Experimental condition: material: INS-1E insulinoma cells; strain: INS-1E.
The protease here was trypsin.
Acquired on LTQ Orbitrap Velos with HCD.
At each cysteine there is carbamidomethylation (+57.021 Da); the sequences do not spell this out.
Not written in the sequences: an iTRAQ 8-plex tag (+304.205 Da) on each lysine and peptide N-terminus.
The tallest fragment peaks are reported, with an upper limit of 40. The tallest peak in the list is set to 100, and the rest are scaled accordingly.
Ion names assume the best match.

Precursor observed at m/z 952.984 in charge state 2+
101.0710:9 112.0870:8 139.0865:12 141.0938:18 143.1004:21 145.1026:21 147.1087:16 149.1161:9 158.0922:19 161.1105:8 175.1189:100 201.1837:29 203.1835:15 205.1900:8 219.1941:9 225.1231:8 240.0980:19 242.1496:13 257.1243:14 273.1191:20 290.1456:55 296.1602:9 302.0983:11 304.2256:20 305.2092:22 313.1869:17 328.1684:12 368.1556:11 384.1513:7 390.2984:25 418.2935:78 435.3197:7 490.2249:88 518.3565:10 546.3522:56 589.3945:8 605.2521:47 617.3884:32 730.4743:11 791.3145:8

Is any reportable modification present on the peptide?
No, none to report.

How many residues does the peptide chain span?
14 residues.

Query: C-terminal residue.
Residue: arginine (R).

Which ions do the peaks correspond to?
101.0710,imm. Q
112.0870,imm. R-NH3
158.0922,y1-NH3
175.1189,y1
242.1496,internal-LQ
257.1243,internal-QQ
273.1191,y2-NH3
290.1456,y2
302.0983,internal-ADD
305.2092,intact tag
313.1869,internal-QAL
390.2984,a1
418.2935,b1
490.2249,y4
518.3565,a2
546.3522,b2
589.3945,a3
605.2521,y5
617.3884,b3
730.4743,b4
791.3145,y7

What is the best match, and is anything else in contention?
1) IQALQQQADDAEDR: 99%

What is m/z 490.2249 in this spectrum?
m/z 490.2249 is assigned as y4, that is, the last 4 residues (AEDR), charge 1+.